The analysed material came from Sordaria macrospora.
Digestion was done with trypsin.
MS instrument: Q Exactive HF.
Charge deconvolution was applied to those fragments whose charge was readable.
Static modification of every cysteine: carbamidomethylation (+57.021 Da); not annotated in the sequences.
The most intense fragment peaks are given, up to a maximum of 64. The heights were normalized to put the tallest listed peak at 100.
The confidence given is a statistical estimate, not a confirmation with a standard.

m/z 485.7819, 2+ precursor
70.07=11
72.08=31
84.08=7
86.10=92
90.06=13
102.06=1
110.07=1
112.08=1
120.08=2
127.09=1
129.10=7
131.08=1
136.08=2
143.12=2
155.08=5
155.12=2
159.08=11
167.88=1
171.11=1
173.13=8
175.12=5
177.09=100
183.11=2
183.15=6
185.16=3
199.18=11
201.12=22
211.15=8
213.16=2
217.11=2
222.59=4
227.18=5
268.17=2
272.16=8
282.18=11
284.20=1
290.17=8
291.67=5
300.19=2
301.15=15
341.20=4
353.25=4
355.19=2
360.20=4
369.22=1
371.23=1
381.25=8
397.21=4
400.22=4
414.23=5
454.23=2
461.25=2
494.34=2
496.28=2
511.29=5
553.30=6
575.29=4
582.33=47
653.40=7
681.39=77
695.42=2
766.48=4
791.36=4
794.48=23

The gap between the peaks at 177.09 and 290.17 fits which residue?
Spacing 113.08 -> leucine or isoleucine (L/I), residue mass 113.08.

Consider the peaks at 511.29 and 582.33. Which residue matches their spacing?
Gap 71.04: alanine (A), residue mass 71.04.

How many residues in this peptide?
Number of residues: 10.

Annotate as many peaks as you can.
90.06 is y1+, 177.09 is y2+, 290.17 is y3+, 301.15 is b3+, 511.29 is b5+, 582.33 is b6+, 291.67 is b6++, 681.39 is b7+, 341.20 is b7++, 794.48 is b8+, 159.08 is y2-H2O+, 272.16 is y3-H2O+, 371.23 is y4-H2O+, 653.40 is a7+, 766.48 is a8+, 143.12 is int. AV-CO, 171.11 is int. AV, 173.13 is int. LS-CO, 183.11 is int. LS-H2O, 183.15 is int. PL-CO, 185.16 is int. VL-CO, 201.12 is int. LS, 211.15 is int. PL, 213.16 is int. VL, 282.18 is int. PLA, 284.20 is int. LAV, 300.19 is int. VLS, 381.25 is int. PLAV, 397.21 is int. DPLA, 494.34 is int. PLAVL, 70.07 is P immonium, 72.08 is V immonium, 84.08 is K-NH3 immonium, 86.10 is L/I immonium

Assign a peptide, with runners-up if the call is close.
KGDPLAVLSA - 99%

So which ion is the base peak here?
The identity of the m/z 177.09 peak is y2+: the last 2 residues (SA), charge 1+.

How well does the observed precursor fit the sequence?
m/z calculated: 485.7820. Resulting error: -0.3 ppm.